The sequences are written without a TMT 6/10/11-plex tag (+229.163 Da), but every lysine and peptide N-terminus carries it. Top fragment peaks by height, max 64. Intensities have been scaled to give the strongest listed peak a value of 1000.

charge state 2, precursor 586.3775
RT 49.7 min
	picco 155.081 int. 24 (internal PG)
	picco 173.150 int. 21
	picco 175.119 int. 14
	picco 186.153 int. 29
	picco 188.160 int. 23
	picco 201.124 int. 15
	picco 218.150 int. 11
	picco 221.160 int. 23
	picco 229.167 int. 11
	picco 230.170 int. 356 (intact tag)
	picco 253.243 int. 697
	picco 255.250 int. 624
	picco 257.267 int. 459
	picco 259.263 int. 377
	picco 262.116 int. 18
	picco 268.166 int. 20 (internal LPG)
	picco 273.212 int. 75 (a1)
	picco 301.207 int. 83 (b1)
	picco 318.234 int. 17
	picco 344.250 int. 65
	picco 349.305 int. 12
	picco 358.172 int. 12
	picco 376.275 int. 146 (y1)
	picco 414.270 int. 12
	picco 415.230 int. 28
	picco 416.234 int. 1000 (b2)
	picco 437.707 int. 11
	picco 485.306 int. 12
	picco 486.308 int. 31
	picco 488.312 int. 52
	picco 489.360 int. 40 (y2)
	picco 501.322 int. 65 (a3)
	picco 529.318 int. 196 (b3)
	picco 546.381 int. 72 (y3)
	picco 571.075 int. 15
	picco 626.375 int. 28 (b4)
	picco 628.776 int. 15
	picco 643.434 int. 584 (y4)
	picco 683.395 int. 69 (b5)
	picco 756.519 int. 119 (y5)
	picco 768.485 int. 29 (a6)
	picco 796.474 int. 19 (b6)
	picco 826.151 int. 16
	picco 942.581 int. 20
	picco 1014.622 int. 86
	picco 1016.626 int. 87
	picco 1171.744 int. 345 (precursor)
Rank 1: ADLPGLK
Posterior probability: 0.50
Close rivals: ADIPGLK, 0.50
Leucine and isoleucine cannot be told apart here.
Precursor neutral mass: 1170.740 Da

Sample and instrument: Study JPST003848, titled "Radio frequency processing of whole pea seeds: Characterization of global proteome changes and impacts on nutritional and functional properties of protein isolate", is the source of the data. The specimen is from Lathyrus oleraceus subsp. oleraceus. Recorded for this sample: material: seed protein isolate. The proteins underwent trypsin digestion. Measurements were performed with Q Exactive as the instrument.